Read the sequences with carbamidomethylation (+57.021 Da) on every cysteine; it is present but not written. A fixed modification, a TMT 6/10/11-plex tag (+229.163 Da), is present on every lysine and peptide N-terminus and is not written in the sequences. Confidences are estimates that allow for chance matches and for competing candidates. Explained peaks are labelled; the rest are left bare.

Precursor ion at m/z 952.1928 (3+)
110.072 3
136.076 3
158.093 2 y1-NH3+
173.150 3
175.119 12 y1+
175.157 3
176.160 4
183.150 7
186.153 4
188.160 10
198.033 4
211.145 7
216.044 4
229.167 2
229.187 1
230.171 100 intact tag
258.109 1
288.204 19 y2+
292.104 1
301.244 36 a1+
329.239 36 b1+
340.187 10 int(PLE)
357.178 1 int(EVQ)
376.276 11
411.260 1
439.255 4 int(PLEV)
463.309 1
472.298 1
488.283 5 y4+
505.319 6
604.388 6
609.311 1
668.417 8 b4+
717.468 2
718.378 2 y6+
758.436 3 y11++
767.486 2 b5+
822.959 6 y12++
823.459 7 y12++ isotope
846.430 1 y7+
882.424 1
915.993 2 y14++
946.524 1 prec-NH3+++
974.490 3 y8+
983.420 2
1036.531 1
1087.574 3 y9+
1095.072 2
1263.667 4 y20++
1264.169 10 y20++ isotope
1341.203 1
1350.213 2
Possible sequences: {"VPLEVQEADEAKLQQTEAELR": "99%"}
Mods: only the fixed ones
Formula: C118[13C]8H210N30[15N]2O42
Theoretical neutral mass: 2853.5489 Da
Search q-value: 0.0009

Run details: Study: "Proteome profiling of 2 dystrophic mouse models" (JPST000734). The sample was sourced from Mus musculus. The sample: strain: C57BL/6 background; material: tibialis anterior muscle; health: mixed: healthy and Duchenne muscular dystrophy models; time: 80 weeks of age; multiplexed genotypes: wild type, mdx, mdx52 (3 mice each); fraction: IEF fraction 28. The protein sample was treated with trypsin for digestion. Peptides were fragmented with HCD and the spectra were recorded on Q Exactive.